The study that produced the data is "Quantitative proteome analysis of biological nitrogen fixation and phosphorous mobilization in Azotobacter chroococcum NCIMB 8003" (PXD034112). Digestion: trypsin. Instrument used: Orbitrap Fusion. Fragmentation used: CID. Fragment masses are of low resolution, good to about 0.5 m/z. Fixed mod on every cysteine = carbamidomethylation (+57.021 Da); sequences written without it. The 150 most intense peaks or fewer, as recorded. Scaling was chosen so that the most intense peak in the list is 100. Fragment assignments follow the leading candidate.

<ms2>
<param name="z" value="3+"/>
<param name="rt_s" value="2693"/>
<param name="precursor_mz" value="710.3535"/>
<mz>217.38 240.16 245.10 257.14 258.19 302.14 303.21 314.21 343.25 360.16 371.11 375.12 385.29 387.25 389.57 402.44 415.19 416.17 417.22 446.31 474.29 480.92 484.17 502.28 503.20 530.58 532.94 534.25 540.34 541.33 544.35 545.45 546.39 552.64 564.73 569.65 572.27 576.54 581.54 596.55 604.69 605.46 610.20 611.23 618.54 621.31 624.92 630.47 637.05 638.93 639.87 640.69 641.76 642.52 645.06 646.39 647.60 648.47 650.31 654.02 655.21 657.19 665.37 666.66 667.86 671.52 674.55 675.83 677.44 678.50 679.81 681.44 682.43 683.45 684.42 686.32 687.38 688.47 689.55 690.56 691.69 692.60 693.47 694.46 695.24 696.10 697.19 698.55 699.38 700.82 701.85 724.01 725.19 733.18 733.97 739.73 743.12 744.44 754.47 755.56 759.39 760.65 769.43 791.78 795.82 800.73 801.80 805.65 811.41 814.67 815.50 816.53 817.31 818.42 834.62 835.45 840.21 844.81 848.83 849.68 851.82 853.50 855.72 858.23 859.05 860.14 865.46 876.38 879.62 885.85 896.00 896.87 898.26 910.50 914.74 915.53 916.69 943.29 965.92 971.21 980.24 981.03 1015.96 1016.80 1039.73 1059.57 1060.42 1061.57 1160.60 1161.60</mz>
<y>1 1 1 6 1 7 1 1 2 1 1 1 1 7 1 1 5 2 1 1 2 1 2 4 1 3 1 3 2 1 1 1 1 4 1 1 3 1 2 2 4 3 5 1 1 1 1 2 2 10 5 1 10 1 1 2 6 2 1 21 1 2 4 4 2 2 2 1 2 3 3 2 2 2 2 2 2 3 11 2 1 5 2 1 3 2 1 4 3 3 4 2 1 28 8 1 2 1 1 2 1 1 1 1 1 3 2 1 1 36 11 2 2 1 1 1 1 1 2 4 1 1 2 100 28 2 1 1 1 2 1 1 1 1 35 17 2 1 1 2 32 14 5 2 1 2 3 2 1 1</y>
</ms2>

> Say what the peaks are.
638.93 [y13 2+] | 689.55 [y14 2+ +T] | 733.18 [y15 2+ +S] | 814.67 [y16 2+ +Y] | 858.23 [y17 2+ +S] | 914.74 [y18 2+ +I] | 980.24 [y19 2+ +M] | 654.02 [y19 3+] | 302.14 [b3 +VAM] | 415.19 [b4 +I] | 502.28 [b5 +S] | 665.37 [b6 +Y] | 257.14 [y2-NH3] | 484.17 [b5-H2O] | 416.17 [b4 isotope] | 503.20 [b5 isotope]

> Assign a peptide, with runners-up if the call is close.
VAMISYSTGDSGSGAEVDKVR
Probability correct: 99%

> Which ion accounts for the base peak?
The identity of the m/z 858.23 peak is y17 2+: the last 17 residues (SYSTGDSGSGAEVDKVR), charge 2+.

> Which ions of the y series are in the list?
y13, y14, y15, y16, y17, y18 and y19.

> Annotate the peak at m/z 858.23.
m/z 858.23 is y17 2+: the last 17 residues (SYSTGDSGSGAEVDKVR), charge 2+.

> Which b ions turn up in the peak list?
b3, b4, b5 and b6.